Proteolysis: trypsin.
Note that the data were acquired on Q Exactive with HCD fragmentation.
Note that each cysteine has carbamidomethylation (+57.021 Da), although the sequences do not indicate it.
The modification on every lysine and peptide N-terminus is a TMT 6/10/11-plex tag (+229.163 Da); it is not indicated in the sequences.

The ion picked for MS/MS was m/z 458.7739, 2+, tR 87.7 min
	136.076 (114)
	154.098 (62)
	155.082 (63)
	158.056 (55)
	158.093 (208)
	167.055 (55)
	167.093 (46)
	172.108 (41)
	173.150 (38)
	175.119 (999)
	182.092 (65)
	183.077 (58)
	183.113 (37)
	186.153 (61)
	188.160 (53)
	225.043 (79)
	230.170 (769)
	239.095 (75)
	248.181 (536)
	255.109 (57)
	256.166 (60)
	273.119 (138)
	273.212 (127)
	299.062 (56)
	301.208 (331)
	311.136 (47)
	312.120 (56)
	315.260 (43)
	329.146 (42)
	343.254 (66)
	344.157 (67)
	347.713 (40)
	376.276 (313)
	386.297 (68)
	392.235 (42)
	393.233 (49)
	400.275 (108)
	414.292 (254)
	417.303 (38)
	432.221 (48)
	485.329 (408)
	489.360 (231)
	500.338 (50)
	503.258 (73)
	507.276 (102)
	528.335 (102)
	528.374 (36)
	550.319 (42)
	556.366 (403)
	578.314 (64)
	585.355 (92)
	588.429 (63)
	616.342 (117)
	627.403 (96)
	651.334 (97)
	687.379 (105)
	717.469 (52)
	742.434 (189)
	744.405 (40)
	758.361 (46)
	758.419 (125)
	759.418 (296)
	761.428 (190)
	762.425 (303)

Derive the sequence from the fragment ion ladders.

For the precursor at m/z 458.7739 in charge state 2+, the neutral mass is 915.533 Da.

From a start of water plus a proton (19.018), the y ions read from the C-terminal end:
y1 175.119: +156.101 = R
y 432.221: +257.102 = a mass that would fit A + W, or C(+57.02) + P, or E + Q
y 503.258: +71.037 = A
y 616.342: +113.084 = L/I
Delta (MH+ - last y): 300.20 = A with the terminal +229.16

Series: b; read from: N-terminus; start: a proton (1.007):
b1 301.208: +300.201 = A with the terminal +229.16
b2 414.292: +113.084 = L/I
b3 485.329: +71.037 = A
b4 556.366: +71.037 = A
b5 627.403: +71.037 = A
b6 742.434: +115.031 = D
From the last b ion up to MH+ less water: 156.10 = R

Matched peptide: ALAAADR. Calculated mass: 915.534 Da. These steps cannot tell L from I.

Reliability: 0.99
Assignments:
- 175.12: y1 +R
- 432.22: y4 +AAD
- 503.26: y5 +A
- 616.34: y6 +L
- 301.21: b1 +A
- 414.29: b2 +L
- 485.33: b3 +A
- 556.37: b4 +A
- 627.40: b5 +A
- 742.43: b6 +D
- 158.09: y1-NH3
- 273.12: y2-NH3
- 344.16: y3-NH3
- 273.21: a1
- 386.30: a2
- 528.37: a4
- 256.17: internal LAA
- 329.15: internal AAAD
- 230.17: whole tag